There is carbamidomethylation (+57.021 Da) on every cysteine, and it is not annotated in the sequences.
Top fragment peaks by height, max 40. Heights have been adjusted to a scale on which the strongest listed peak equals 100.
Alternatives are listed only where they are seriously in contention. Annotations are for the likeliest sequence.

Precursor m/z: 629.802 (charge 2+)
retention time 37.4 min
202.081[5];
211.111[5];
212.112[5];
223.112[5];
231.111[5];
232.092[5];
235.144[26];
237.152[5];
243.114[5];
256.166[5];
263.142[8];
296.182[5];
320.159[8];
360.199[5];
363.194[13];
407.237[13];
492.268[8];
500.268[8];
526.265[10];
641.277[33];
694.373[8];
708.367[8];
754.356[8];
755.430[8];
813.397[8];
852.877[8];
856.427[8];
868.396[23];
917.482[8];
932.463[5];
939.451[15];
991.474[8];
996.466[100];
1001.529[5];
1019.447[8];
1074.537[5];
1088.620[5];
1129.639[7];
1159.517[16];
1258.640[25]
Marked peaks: 235.14: a(2), 263.14: b(2), 320.16: b(3), 363.19: y(3), 641.28: y(5), 754.36: y(6), 868.40: y(7), 939.45: y(8), 996.47: y(9), 1159.52: y(10)
Best match: VYGANIDYSEK, probability 99%
Calculated mass: 1257.5877 Da
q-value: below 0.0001
Precursor neutral mass: 1257.589 Da
Order taken from the database: D7-Y8, S9-K11

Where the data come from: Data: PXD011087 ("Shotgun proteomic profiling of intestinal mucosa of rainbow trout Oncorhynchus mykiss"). This one is from Oncorhynchus mykiss. Rainbow trout were bath-exposed to Yersinia ruckeri biotype 1 (CSF007-82) or biotype 2 (A7959-11), or mock-exposed to sterile broth, and the posterior intestinal mucosa was sampled to profile proteome changes. Pools of three fish form three biological replicates per group; these runs are the information-dependent acquisition runs at 3 days post exposure. The proteins underwent trypsin digestion. Spectra from TripleTOF 5600.